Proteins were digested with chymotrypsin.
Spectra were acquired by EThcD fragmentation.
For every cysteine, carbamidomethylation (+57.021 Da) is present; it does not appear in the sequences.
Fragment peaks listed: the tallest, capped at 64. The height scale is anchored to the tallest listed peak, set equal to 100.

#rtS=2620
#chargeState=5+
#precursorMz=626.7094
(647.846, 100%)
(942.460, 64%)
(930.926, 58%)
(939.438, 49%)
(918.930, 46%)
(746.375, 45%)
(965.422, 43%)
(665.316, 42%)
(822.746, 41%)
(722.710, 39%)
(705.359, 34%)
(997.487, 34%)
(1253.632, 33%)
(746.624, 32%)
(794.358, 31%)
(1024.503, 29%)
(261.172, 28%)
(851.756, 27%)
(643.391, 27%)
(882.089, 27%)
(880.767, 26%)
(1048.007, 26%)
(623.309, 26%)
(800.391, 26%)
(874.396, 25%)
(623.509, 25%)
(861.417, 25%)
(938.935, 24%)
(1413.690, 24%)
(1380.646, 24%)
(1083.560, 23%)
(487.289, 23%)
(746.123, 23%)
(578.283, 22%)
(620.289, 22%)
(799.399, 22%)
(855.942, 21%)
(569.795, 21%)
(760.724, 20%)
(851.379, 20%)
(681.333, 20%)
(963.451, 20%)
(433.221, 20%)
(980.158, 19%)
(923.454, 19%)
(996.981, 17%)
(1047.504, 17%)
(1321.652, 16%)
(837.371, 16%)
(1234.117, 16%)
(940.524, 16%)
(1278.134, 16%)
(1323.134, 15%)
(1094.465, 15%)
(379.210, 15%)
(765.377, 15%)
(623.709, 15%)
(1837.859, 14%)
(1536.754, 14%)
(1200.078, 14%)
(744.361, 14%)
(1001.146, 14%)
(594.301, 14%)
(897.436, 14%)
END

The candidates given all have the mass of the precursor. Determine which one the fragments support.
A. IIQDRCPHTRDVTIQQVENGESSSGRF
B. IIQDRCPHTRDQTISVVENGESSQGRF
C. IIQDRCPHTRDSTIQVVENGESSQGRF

C

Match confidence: 0.99
Fragment matches: y_3 at 379.21; b_7-H2O^2 at 433.22; c_4 at 487.29; c_9^2 at 569.80; z_5 at 578.28; y_5 at 594.30; p-NH3^5 at 623.31; p-NH3^5+i at 623.51; p-NH3^5+2i at 623.71; c_5 at 643.39; c_10^2 at 647.85; z_6 at 665.32; y_6 at 681.33; c_11^2 at 705.36; c_18^3 at 722.71; z_20^3 at 744.36; c_19^3 at 760.72; z_7 at 794.36; c_13^2 at 799.40; c_21^3 at 822.75; z_8 at 851.38; c_22^3 at 851.76; c_14^2 at 855.94; z_16^2 at 861.42; c_23^3 at 880.77; z_23^3 at 882.09; z_17^2 at 918.93; c_24^3 at 923.45; c_25^3 at 942.46; z_9 at 965.42; z_18^2 at 996.98; z_18^2+i at 997.49; z_19^2 at 1047.50; z_19^2+i at 1048.01; c_18^2 at 1083.56; z_10 at 1094.47; z_17+H at 1837.86